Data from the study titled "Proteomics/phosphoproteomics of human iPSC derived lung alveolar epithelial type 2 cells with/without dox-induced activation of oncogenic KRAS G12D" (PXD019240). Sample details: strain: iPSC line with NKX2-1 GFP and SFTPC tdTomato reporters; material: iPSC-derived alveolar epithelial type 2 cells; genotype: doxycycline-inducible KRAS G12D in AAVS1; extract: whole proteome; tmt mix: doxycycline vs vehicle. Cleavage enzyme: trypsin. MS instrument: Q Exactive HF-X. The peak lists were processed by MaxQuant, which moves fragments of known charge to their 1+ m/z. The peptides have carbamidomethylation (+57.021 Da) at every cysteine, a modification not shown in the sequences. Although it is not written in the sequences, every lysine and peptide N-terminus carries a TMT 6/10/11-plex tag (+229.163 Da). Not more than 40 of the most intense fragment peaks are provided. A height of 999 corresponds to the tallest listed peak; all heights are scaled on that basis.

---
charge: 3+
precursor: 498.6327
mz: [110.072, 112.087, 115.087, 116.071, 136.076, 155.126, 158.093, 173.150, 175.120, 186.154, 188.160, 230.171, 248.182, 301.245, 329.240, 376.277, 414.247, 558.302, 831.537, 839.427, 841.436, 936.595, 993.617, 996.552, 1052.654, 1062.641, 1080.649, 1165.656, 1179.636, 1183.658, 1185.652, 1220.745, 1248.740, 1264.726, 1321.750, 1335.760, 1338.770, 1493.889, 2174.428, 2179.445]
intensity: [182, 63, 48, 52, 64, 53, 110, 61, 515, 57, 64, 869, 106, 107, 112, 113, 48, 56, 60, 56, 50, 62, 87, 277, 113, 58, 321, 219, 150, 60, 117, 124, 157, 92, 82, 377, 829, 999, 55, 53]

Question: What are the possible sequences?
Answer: VSYKGSPAAR (high, 99%)

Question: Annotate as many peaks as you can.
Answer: imm R-17 = 112.087 | imm Y = 136.076 | y_1-17 = 158.093 | y_1 = 175.120 | cleaved tag = 230.171 | a_1 = 301.245 | b_1 = 329.240 | y_4 = 414.247 | y_6 = 558.302 | b_4 = 936.595 | b_5 = 993.617 | a_6 = 1052.654 | b_6-18 = 1062.641 | b_6 = 1080.649 | y_9 = 1165.656 | a_8 = 1220.745 | b_8 = 1248.740 | prec = 1493.889

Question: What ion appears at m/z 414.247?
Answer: m/z 414.247 corresponds to y_4, i.e. the last 4 residues (PAAR), charge 1+.

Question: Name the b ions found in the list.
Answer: b1, b4, b5, b6 and b8.

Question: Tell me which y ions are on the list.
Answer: y1, y4, y6 and y9.

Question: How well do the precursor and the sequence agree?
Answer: Theory gives m/z 498.6329; the error is then -0.3 ppm.